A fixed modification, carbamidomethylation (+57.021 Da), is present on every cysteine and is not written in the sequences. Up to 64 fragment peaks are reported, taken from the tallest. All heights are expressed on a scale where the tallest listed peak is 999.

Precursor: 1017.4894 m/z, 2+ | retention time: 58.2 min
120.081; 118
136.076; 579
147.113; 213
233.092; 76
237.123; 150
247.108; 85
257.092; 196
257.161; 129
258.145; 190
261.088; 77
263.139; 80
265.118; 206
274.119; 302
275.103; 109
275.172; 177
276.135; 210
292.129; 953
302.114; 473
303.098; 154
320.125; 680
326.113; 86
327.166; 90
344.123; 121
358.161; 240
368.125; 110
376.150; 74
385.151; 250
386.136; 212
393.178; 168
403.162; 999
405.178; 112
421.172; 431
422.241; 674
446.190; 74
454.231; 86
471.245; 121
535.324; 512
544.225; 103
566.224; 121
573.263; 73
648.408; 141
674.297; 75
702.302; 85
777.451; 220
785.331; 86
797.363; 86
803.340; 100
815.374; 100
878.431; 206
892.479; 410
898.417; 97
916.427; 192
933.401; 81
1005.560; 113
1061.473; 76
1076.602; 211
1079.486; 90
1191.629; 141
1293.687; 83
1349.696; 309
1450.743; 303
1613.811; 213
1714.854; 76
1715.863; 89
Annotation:
m/z 147.113: y1 +K
m/z 275.172: y2 +Q
m/z 422.241: y3 +F
m/z 535.324: y4 +I
m/z 648.408: y5 +I
m/z 777.451: y6 +E
m/z 892.479: y7 +D
m/z 1005.560: y8 +I
m/z 1076.602: y9 +A
m/z 1191.629: y10 +D
m/z 1349.696: y12 +GT
m/z 1450.743: y13 +T
m/z 1613.811: y14 +Y
m/z 1714.854: y15 +T
m/z 320.125: b2 +(+42.01)-NY
m/z 421.172: b3 +T
m/z 257.161: y2-H2O
m/z 258.145: y2-NH3
m/z 302.114: b2-H2O
m/z 303.098: b2-NH3
m/z 403.162: b3-H2O
m/z 566.224: b4-H2O
m/z 292.129: a2
m/z 393.178: a3
m/z 237.123: YT-CO internal
m/z 247.108: YT-H2O internal
m/z 265.118: YT internal
m/z 276.135: FQ internal
m/z 358.161: IDE internal
m/z 471.245: IDEI internal
m/z 120.081: Imm-F
m/z 136.076: Imm-Y
m/z 1715.863: y15 isotope
Assignment: (+42.01)-NYTYTGTDAIDEIIFQK (confidence 0.45); else (+42.01)-NYTYTGTDAIDEILFQK (confidence 0.45); else another sequence or form (confidence 0.10)
Observed mass: 2032.964 Da

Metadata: The specimen is from Prevotella intermedia ATCC 25611 = DSM 20706. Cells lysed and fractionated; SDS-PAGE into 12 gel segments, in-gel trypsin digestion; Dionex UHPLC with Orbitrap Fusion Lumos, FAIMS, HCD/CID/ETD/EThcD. Recorded for this sample: strain: ATCC 25611. The protease used was trypsin. Mass spectrometer: Orbitrap Fusion Lumos.